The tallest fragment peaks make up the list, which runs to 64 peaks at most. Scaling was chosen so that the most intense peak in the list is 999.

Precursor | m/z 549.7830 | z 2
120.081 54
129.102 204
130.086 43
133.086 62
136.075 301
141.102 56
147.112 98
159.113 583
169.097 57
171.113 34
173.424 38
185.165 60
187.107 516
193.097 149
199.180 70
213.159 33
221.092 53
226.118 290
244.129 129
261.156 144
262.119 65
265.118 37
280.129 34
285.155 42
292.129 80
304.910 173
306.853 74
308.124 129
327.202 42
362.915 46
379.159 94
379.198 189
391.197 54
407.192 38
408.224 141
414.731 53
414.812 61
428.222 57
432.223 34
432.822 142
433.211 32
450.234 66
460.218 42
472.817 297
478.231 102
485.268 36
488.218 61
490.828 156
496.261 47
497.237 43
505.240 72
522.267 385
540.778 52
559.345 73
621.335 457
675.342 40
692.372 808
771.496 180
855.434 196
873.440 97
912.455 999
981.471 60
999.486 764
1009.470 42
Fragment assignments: y1 (147.112); y2 (261.156); y3 (408.224); y4 (522.267); y5 (621.335); y6 (692.372); y7 (855.434); y7^2 (428.222); y8 (912.455); y9 (999.486); b2 (187.107); b3 (244.129); b4 (407.192); b5 (478.231); y1-H2O (129.102); y1-NH3 (130.086); y3-NH3 (391.197); y4-NH3 (505.240); y6-NH3 (675.342); y9-H2O (981.471); b2-H2O (169.097); b3-H2O (226.118); b5-H2O (460.218); a2 (159.113); a4 (379.198); a5 (450.234); parent-H2O^2 (540.778); internal-AV (171.113); internal-GY-CO (193.097); internal-GY (221.092); internal-NF (262.119); internal-AVN (285.155); internal-GYA (292.129); internal-SGY (308.124); internal-SGYA (379.159); internal-AVNF (432.223); Imm-F (120.081); Imm-Y (136.075)
Peptide: VSGYAVNFNK [0.99]
Mass error: +0.8 ppm; Matched intensity: 79%; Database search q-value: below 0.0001; Residues the ladder does not order: none

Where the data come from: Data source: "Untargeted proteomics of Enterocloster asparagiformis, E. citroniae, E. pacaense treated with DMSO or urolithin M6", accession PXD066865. Sample conditions: material: cell lysate; treatment: vehicle (DMSO); time: 4 h. Enzyme used for proteolysis: trypsin. Acquisition was done on Orbitrap Fusion.